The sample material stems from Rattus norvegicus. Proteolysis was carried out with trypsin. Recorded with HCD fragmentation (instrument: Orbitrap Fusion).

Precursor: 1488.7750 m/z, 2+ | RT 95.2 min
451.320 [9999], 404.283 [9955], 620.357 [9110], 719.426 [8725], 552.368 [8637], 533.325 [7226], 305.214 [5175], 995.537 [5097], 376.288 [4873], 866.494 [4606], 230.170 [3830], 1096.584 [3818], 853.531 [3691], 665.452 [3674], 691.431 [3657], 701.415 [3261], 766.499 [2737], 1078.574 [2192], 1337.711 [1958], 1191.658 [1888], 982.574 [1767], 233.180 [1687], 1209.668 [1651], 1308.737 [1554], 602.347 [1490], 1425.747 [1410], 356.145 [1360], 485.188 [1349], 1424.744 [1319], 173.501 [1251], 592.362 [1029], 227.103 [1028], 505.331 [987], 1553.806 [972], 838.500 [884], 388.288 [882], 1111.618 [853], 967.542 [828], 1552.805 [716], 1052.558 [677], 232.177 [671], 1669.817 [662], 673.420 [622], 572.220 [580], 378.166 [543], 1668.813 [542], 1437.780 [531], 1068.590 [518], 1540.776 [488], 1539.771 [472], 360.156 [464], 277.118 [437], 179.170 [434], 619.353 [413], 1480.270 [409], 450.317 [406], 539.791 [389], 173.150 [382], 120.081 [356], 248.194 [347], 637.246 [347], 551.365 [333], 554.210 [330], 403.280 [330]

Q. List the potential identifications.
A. [+304.2071]-VESVFETLVEDSPEEESTLTK[+304.2071] (99%)

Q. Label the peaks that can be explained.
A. immonium F (120.08), int(PE) (227.10), int(FE) (277.12), whole tag (305.21), int(PEE) (356.15), int(FET-18) (360.16), a1 (376.29), int(FET) (378.17), b1 (404.28), y1 (451.32), int(PEEE) (485.19), a2 (505.33), b2 (533.33), y2 (552.37), int(PEEES) (572.22), a3 (592.36), b3-18 (602.35), b3 (620.36), y3 (665.45), a4 (691.43), b4-18 (701.42), b4 (719.43), y4 (766.50), a5 (838.50), y5 (853.53), b5 (866.49), a6 (967.54), y6 (982.57), b6 (995.54), a7 (1068.59), b7-18 (1078.57), b7 (1096.58), y7 (1111.62), b8-18 (1191.66), b8 (1209.67), b9 (1308.74), y9 (1337.71), y10 (1424.74), y10 isotope (1425.75), b10 (1437.78), precursor-17(2+) (1480.27), y11 (1539.77), y11 isotope (1540.78), b11 (1552.81), b11 isotope (1553.81), y12 (1668.81), y12 isotope (1669.82)

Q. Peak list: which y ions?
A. y1, y2, y3, y4, y5, y6, y7, y9, y10, y11 and y12.

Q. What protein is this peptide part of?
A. Hypoxia up-regulated protein 1 (Hyou1, Q63617), residues 556 to 576.

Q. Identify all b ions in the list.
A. b1, b2, b3, b4, b5, b6, b7, b8, b9, b10 and b11.

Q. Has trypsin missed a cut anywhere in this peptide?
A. Count: 0.